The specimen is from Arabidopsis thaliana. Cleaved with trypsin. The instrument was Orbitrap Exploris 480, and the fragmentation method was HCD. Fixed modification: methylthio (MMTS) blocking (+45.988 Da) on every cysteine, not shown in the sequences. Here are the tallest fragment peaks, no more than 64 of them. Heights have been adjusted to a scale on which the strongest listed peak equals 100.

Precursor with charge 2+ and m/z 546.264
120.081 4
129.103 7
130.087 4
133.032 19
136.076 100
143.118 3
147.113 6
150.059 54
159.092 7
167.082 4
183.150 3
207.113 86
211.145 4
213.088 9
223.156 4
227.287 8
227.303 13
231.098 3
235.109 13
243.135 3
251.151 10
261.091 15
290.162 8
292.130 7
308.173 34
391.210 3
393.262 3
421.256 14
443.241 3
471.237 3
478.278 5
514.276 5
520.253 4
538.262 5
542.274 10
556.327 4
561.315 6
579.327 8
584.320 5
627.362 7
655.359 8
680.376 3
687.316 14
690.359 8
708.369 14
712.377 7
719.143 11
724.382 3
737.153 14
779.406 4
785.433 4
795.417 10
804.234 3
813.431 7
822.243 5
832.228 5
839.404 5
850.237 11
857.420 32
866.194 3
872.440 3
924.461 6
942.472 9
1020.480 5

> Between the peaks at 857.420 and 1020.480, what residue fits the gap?
Here the gap is 163.060, a match for tyrosine (Y) with its residue mass of 163.063.

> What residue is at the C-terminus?
Methionine, M.

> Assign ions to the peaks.
* 150.059 = y1 +M
* 687.316 = y6
* 857.420 = y8 +GI
* 1020.480 = y9 +Y
* 235.109 = b2 +AY
* 292.130 = b3 +G
* 542.274 = b5 +IH
* 655.359 = b6 +L
* 712.377 = b7 +G
* 813.431 = b8 +T
* 942.472 = b9 +E
* 261.091 = y2-18
* 839.404 = y8-18
* 795.417 = b8-18
* 924.461 = b9-18
* 207.113 = a2
* 514.276 = a5
* 627.362 = a6
* 785.433 = a8
* 213.088 = int TE-18
* 223.156 = int IH-28
* 231.098 = int TE
* 251.151 = int IH
* 308.173 = int GIH
* 421.256 = int GIHL
* 471.237 = int YGIH
* 136.076 = imm Y

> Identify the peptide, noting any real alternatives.
AYGIHLGTEM, almost certain, 99%

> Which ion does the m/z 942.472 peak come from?
Peak at m/z 942.472, assigned b9: the first 9 residues (AYGIHLGTE), charge 1+.

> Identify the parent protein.
Methylenetetrahydrofolate reductase (NADH) 2 (MTHFR2, O80585), residues 261 to 270 (not unique: other genes encoding it, 3).

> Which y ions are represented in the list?
y1, y6, y8 and y9.